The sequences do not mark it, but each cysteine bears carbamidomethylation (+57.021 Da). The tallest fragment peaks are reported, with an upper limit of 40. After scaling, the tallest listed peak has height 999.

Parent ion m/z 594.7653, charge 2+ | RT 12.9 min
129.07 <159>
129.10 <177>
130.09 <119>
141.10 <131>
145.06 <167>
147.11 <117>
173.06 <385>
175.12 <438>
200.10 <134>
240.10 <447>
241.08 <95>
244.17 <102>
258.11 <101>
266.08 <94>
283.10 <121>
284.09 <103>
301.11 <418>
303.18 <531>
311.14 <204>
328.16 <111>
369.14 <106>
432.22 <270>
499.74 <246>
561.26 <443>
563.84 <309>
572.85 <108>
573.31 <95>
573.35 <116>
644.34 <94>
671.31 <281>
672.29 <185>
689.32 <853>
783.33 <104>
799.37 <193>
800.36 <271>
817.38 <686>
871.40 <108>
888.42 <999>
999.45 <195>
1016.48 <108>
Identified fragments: 175.12 [y1] | 303.18 [y2] | 432.22 [y3] | 561.26 [y4] | 689.32 [y5] | 817.38 [y6] | 888.42 [y7] | 1016.48 [y8] | 173.06 [b1] | 301.11 [b2] | 671.31 [y5-H2O] | 672.29 [y5-NH3] | 799.37 [y6-H2O] | 800.36 [y6-NH3] | 871.40 [y7-NH3] | 999.45 [y8-NH3] | 499.74 [y8-H2O^2] | 283.10 [b2-H2O] | 284.09 [b2-NH3] | 145.06 [a1] | 200.10 [int. QA] | 240.10 [int. QE-H2O] | 258.11 [int. QE] | 328.16 [int. QAQ]
Match: (+43.01)-EQAQQEEQR
Conf.: 0.99
PTMs: carbamylation on the N-terminus; Chemical formula: C45H73N17O21; Calculated mass: 1187.5167 Da; Backbone bonds with an ion: 8 of 8; Protein: Transcription factor EB (TFEB, P19484); Species: Homo sapiens; Observed mass: 1187.516 Da; Residues the ladder does not order: none

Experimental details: Taxon: Homo sapiens. Experimental condition: clinical group: histologically normal; time: adult; material: CD4+ T cells; extract: basic reversed-phase peptide fractionation; method: basic reversed-phase fractionation, LTQ Orbitrap Elite; fraction: 21. enzyme=trypsin. The technique used to fragment the peptides was HCD.